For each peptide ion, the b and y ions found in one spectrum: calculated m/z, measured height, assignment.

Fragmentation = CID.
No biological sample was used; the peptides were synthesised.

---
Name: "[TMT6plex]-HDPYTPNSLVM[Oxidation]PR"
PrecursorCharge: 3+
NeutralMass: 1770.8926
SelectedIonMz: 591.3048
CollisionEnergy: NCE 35
mz: [272.172, 290.158, 316.183, 367.229, 371.690, 419.207, 422.214, 465.247, 470.740, 482.256, 515.771, 518.276, 527.761, 571.277, 579.309, 597.303, 627.819, 631.360, 645.829, 677.354, 718.392, 742.372, 750.871, 799.398, 832.435, 843.420, 929.487, 1030.535]
int: [5, 3, 1, 4, 13, 8, 37, 100, 2, 27, 32, 31, 9, 16, 35, 1, 9, 9, 6, 9, 15, 19, 12, 10, 8, 65, 35, 3]
assignment: ["y2", "b3(2+)", "y5(2+)", "b1", "b4(2+)", "y3", "b5(2+)", "y8(2+)", "b6(2+)", "b2", "y9(2+)", "y4", "b7(2+)", "b8(2+)", "b3", "y10(2+)", "b9(2+)", "y5", "y11(2+)", "b10(2+)", "y6", "b4", "b11(2+)", "b12(2+)", "y7", "b5", "y8", "y9"]

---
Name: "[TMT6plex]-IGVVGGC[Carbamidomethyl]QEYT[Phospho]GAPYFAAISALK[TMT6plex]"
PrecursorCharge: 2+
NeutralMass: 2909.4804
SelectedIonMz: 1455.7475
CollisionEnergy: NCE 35
mz: [489.360, 499.344, 560.397, 598.413, 647.429, 655.434, 712.456, 760.513, 831.550, 872.486, 891.457, 902.587, 955.979, 1000.545, 1020.008, 1049.656, 1100.023, 1128.534, 1129.587, 1157.045, 1206.579, 1212.719, 1256.113, 1284.624, 1292.651, 1309.772, 1380.809, 1437.830, 1473.665, 1530.686, 1601.723, 1618.844, 1698.776, 1781.908, 1861.839, 1910.950]
int: [5, 10, 6, 11, 21, 4, 3, 6, 10, 8, 5, 13, 7, 11, 2, 14, 4, 13, 32, 4, 9, 17, 10, 12, 23, 100, 25, 73, 5, 7, 39, 3, 3, 7, 3, 4]
assignment: ["y2", "b3", "y3", "b4", "y4", "b5", "b6", "y5", "y6", "b7", "y14(2+)", "y7", "y15(2+)", "b8", "y16(2+)", "y8", "y17(2+)", "y18(2+)", "b9", "y19(2+)", "y20(2+)", "y9", "y21(2+)", "y22(2+)", "b10", "y10", "y11", "y12", "b11", "b12", "b13", "y13", "b14", "y14", "b15", "y15"]

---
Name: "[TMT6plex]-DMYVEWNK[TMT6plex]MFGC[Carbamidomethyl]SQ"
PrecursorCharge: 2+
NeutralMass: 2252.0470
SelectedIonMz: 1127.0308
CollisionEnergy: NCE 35
mz: [345.197, 394.139, 451.161, 476.238, 598.229, 639.301, 729.269, 738.369, 762.900, 807.884, 828.420, 867.412, 901.954, 930.465, 1010.480, 1053.491, 1053.996, 1086.527, 1167.534, 1200.570, 1386.650, 1515.692, 1524.792, 1614.761, 1655.833, 1777.824, 1802.901, 1859.922, 1908.864]
int: [21, 1, 1, 22, 5, 53, 6, 48, 67, 1, 85, 100, 69, 48, 93, 88, 56, 34, 26, 46, 65, 47, 22, 23, 14, 13, 5, 3, 16]
assignment: ["b1", "y3", "y4", "b2", "y5", "b3", "y6", "b4", "b8(2+)", "y11(2+)", "b9(2+)", "b5", "b10(2+)", "b11(2+)", "b12(2+)", "b6", "b13(2+)", "y7", "b7", "y8", "y9", "y10", "b8", "y11", "b9", "y12", "b10", "b11", "y13"]

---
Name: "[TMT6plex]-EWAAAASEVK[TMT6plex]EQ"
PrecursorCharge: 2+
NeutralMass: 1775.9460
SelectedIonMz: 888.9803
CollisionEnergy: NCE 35
mz: [359.213, 545.292, 545.801, 616.329, 633.377, 687.366, 709.878, 732.445, 751.424, 758.403, 815.946, 829.441, 861.488, 916.473, 948.520, 1019.557, 1045.515, 1090.594, 1144.584, 1161.631, 1232.668, 1418.748, 1501.842, 1630.884]
int: [13, 19, 7, 28, 12, 33, 3, 19, 49, 53, 100, 28, 18, 6, 27, 28, 14, 23, 9, 24, 16, 13, 1, 1]
assignment: ["b1", "b2", "y8(2+)", "b3", "y3", "b4", "y11(2+)", "y4", "b10(2+)", "b5", "b11(2+)", "b6", "y5", "b7", "y6", "y7", "b8", "y8", "b9", "y9", "y10", "y11", "b10", "b11"]

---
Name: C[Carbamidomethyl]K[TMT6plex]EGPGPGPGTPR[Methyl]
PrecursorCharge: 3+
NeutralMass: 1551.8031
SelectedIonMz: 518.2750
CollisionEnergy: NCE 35
mz: [189.135, 271.158, 286.187, 299.669, 324.173, 348.195, 352.684, 376.706, 387.235, 401.210, 425.233, 429.721, 444.257, 453.743, 478.247, 506.758, 541.309, 555.284, 583.795, 598.331, 634.319, 647.338, 682.845, 695.383, 696.893, 704.360, 752.405, 849.458, 858.434, 906.479]
int: [3, 16, 10, 1, 2, 85, 8, 4, 5, 7, 100, 26, 12, 36, 14, 39, 62, 1, 1, 22, 6, 5, 2, 70, 23, 11, 16, 9, 8, 1]
assignment: ["y1", "y5(2+)", "y2", "y6(2+)", "b3(2+)", "y7(2+)", "b4(2+)", "y8(2+)", "y3", "b5(2+)", "y9(2+)", "b6(2+)", "y4", "y10(2+)", "b7(2+)", "b8(2+)", "y5", "b9(2+)", "b10(2+)", "y6", "b11(2+)", "b3", "b12(2+)", "y7", "y12(2+)", "b4", "y8", "y9", "b6", "y10"]

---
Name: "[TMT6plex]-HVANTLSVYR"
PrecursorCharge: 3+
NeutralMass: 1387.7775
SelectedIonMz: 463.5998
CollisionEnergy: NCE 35
mz: [175.119, 233.652, 262.645, 269.171, 319.187, 326.192, 338.182, 369.711, 376.716, 426.732, 433.258, 437.251, 466.298, 476.774, 511.785, 524.283, 526.309, 537.335, 607.840, 637.367, 651.378, 738.414, 752.425, 852.457]
int: [4, 7, 2, 24, 4, 24, 7, 2, 54, 4, 20, 16, 3, 7, 1, 100, 4, 18, 3, 27, 7, 7, 5, 9]
assignment: ["y1", "b2(2+)", "y4(2+)", "b3(2+)", "y5(2+)", "b4(2+)", "y2", "y6(2+)", "b5(2+)", "y7(2+)", "b6(2+)", "y3", "b2", "b7(2+)", "y9(2+)", "y4", "b8(2+)", "b3", "b9(2+)", "y5", "b4", "y6", "b5", "y7"]

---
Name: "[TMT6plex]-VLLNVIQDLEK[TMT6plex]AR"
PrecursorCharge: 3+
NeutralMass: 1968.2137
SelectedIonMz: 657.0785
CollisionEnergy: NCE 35
mz: [246.156, 302.211, 329.239, 366.732, 423.274, 442.323, 480.787, 544.817, 555.407, 601.359, 603.414, 650.893, 669.450, 707.914, 732.457, 764.456, 768.518, 820.998, 845.541, 862.540, 881.602, 898.058, 960.568, 1009.661, 1088.626, 1124.688, 1201.710, 1366.814, 1414.822]
int: [3, 15, 10, 2, 100, 13, 8, 6, 12, 15, 15, 17, 18, 8, 6, 23, 22, 18, 7, 16, 10, 26, 5, 2, 5, 26, 3, 3, 1]
assignment: ["y2", "y3(2+)", "b1", "y4(2+)", "y5(2+)", "b2", "y6(2+)", "y7(2+)", "b3", "y8(2+)", "y3", "y9(2+)", "b4", "y10(2+)", "y4", "y11(2+)", "b5", "y12(2+)", "y5", "b11(2+)", "b6", "b12(2+)", "y6", "b7", "y7", "b8", "y8", "b10", "y10"]